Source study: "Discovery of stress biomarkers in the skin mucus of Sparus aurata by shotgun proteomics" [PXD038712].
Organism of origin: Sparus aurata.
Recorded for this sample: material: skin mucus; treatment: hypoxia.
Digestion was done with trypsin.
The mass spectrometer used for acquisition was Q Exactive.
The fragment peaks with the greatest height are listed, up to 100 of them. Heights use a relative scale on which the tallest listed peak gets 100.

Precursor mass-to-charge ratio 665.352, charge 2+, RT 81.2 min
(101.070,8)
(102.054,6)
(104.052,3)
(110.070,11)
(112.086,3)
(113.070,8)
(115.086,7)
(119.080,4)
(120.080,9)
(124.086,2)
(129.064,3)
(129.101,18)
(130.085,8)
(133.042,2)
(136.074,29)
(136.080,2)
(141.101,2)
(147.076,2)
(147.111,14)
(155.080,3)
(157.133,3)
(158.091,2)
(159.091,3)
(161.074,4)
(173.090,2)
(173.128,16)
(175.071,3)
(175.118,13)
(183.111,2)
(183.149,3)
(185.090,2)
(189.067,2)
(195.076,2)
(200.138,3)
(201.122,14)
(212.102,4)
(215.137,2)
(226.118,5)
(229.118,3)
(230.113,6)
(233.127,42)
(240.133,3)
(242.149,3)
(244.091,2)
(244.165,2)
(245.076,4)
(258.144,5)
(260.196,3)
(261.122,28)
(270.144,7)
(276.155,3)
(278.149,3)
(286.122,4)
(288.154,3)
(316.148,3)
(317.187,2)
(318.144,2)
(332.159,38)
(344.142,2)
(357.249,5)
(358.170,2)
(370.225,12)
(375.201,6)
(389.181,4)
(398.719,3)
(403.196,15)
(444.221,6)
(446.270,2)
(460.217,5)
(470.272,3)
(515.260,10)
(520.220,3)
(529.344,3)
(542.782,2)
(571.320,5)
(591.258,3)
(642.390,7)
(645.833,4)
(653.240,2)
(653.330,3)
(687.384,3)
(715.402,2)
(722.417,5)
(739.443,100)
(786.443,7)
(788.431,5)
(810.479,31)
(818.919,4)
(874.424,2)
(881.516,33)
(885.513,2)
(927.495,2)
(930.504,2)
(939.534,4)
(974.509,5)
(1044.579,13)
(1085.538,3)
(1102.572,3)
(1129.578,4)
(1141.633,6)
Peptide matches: {"GMPYAAPPVGTLR": "99%"}
Modifications: none | Bonds covered: 8 of 12 | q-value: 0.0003 | Taxon: Sparus aurata
Annotated peaks: 739.443: y7, 332.159: PYA internal, 881.516: y9, 810.479: y8, 136.074: immonium Y, 403.196: PYAA internal, 1044.579: y10, 175.118: y1, 370.225: y7^2+, 642.390: y6, 1141.633: y11, 571.320: y11^2+, 722.417: y7-NH3, 258.144: VGT internal, 286.122: b3, 161.074: a2, 591.258: b6, 240.133: AAP internal, 520.220: b5, 112.086: immonium R-NH3, 104.052: immonium M, 446.270: y4, 189.067: b2, 158.091: y1-NH3